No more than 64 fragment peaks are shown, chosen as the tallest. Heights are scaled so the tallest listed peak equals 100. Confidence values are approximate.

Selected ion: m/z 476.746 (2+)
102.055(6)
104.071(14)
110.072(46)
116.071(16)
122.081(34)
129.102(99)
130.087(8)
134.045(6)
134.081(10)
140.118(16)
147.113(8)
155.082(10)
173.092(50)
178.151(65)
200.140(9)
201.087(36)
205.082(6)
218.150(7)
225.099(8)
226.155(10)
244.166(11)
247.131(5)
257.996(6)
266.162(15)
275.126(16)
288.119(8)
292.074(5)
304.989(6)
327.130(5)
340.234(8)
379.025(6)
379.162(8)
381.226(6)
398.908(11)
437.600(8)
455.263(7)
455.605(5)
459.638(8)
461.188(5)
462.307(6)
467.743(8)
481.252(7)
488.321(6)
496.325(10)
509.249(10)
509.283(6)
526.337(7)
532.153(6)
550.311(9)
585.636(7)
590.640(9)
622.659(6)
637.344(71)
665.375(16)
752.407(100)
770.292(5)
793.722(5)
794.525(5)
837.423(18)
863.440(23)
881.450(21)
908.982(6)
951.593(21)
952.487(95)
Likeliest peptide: AESGVQHKP (high, 99%)
Calculated mass: 951.4774 Da
Share of listed intensity explained: 44%
Bonds covered: 7 of 8
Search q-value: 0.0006
Species: Homo sapiens
Observed mass: 951.477 Da
Identified fragments: imm. E 102.055, imm. H 110.072, y1+ 116.071, a2+ 173.092, b2+ 201.087, y2-H2O+ 226.155, y2+ 244.166, b3+ 288.119, b4-H2O+ 327.130, y3+ 381.226, prec-H2O++ 467.743, y4+ 509.283, y6+ 665.375, y7+ 752.407, b8+ 837.423, y8-H2O+ 863.440, y8+ 881.450, prec+ 952.487

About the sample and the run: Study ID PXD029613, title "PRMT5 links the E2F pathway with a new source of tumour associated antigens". Source species: Homo sapiens. The peptides went into the measurement without being digested by a protease. The mass spectrometer used for acquisition was Orbitrap Fusion Lumos.